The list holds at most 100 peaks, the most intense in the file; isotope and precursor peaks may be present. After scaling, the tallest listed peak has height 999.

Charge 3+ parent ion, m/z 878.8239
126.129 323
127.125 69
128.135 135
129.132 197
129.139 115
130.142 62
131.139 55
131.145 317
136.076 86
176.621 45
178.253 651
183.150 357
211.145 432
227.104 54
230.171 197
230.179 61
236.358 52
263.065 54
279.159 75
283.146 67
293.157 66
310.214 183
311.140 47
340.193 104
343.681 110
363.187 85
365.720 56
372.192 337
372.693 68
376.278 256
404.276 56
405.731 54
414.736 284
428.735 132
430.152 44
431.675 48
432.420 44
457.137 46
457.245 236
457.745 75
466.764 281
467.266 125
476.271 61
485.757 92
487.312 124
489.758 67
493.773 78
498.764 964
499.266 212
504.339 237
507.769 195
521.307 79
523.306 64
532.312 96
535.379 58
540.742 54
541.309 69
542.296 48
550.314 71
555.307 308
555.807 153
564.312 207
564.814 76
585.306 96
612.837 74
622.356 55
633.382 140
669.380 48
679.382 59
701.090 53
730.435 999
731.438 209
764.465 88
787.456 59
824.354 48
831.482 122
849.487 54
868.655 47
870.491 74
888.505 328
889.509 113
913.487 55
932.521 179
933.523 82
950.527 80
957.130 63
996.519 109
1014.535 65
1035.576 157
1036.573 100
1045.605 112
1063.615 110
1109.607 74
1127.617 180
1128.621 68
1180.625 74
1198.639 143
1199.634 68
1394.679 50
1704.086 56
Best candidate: (+229.16)-M(+15.99)AHTGIGTLPIVYFGTPEQK(+229.16)
Confidence in the match: probable, 95%
Next best: none found
Modified residues: a TMT 6/10/11-plex tag on the N-terminus, oxidation on M1 and a TMT 6/10/11-plex tag on K20
Formula: C115[13C]8H194N26[15N]2O33S
Monoisotopic mass: 2633.4293 Da
Mass error: +7.8 ppm
Cleavages seen: 17 of 19
Taxon: Desulfitobacterium hafniense
Neutral mass: 2633.450 Da
Cleavage: one end was not made by the enzyme
Matched peaks: y1+ = 376.28, y2+ = 504.34, y3+ = 633.38, y4+ = 730.44, y4++ = 365.72, y5+ = 831.48, y6+ = 888.51, y7+ = 1035.58, y8+ = 1198.64, b3+ = 585.31, b3++ = 293.16, b4++ = 343.68, b5++ = 372.19, b6++ = 428.74, b7+ = 913.49, b7++ = 457.25, b8+ = 1014.54, b8++ = 507.77, b9+ = 1127.62, b9++ = 564.31, b10++ = 612.84, b11++ = 669.38, y2-NH3+ = 487.31, y6-H2O+ = 870.49, y8-H2O+ = 1180.63, b3-CH4SO+ = 521.31, b4-CH4SO+ = 622.36, b5-CH4SO+ = 679.38, b5-H2O++ = 363.19, b7-CH4SO+ = 849.49, b8-CH4SO+ = 950.53, b8-H2O+ = 996.52, b8-H2O++ = 498.76, b9-CH4SO+ = 1063.62, b9-H2O+ = 1109.61, b9-H2O++ = 555.31, internal LP-CO = 183.15, internal LP = 211.15, internal PE = 227.10, internal YF-CO = 283.15, internal PIV = 310.21, internal YF = 311.14, immonium Y = 136.08, whole tag = 230.17, reporter ion = 126.13, reporter ion = 127.13, reporter ion = 128.14, reporter ion = 129.13, reporter ion = 129.14, reporter ion = 130.14, reporter ion = 131.14, reporter ion = 131.15, b5++ iso1 = 372.69, b7++ iso1 = 457.75, b8-H2O++ iso1 = 499.27, b9-H2O++ iso1 = 555.81, b9++ iso1 = 564.81, y4+ iso1 = 731.44, y6+ iso1 = 889.51, y7+ iso1 = 1036.57, b9+ iso1 = 1128.62, y8+ iso1 = 1199.63

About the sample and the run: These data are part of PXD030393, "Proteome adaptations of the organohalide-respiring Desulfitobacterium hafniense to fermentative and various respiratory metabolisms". Origin (species): Desulfitobacterium hafniense DCB-2. Desulfitobacterium hafniense strain DCB-2 was grown in six conditions (pyruvate fermentation and five respiratory combinations of electron donors: pyruvate, lactate, H2; and acceptors: fumarate, the organohalide 3-chloro-4-hydroxyphenylacetate) to identify proteins linked to each energy metabolism. Triplicate cultures (18 samples) were split over two TMT10plex sets with a pooled bridge channel, each set fractionated into 12 OFF-Gel fractions. The sample: strain: DCB-2; material: cells; extract: OFF-Gel peptide fraction; fraction: 09. Proteolytic enzyme: trypsin. Acquisition details: instrument Orbitrap Fusion Lumos, fragmentation HCD.